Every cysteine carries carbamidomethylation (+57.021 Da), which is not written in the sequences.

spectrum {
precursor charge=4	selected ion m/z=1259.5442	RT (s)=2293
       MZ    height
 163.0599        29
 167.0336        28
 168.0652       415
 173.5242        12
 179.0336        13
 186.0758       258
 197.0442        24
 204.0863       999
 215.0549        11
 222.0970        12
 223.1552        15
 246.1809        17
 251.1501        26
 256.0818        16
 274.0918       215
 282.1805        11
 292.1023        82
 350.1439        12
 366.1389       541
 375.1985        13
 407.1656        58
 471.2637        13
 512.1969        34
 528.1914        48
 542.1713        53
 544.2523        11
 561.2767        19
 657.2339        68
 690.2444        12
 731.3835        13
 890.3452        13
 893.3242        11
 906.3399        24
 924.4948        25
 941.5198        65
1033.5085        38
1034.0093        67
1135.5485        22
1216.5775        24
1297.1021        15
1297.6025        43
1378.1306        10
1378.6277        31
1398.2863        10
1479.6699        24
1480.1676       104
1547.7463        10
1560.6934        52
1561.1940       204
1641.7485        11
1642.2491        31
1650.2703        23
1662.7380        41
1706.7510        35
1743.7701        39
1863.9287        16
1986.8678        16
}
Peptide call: no confident match

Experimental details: Digestion protease: trypsin. Fragmentation type: HCD.